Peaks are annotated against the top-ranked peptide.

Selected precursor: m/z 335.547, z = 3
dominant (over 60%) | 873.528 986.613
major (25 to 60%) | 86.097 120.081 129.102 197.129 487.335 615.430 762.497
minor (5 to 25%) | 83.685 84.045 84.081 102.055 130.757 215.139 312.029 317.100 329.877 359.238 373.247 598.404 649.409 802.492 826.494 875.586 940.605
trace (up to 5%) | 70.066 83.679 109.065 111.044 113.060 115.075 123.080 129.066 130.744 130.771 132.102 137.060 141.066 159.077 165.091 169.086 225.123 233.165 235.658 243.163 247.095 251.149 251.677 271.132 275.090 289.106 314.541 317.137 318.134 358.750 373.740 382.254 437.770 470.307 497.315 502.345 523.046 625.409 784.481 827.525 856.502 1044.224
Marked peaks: 132.102 -> y1, 359.238 -> y3, 487.335 -> y4, 615.430 -> y5, 762.497 -> y6, 875.586 -> y7, 802.492 -> b6, 873.528 -> b7, 470.307 -> y4-NH3, 235.658 -> y4-NH3^2, 598.404 -> y5-NH3, 225.123 -> b2-H2O, 784.481 -> b6-H2O, 856.502 -> b7-NH3, 102.055 -> a1, 215.139 -> a2, 84.045 -> imm. E-H2O, 84.081 -> imm. K-NH3, 86.097 -> imm. L/I, 120.081 -> imm. F
Best candidate: ELFKKRAL
Confidence: confident, 99%
Also possible: nothing close
Modified residues: none
Elemental formula: C47H81N13O11
Calculated mass: 1003.6179 Da
Matched intensity: 60%
Cleavages seen: 7 of 7
Organism: Homo sapiens
Stretches of unproven order: none

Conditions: Taxon: Homo sapiens. Take into account that no protease digestion was applied to these peptides. Spectrometer: Q Exactive HF.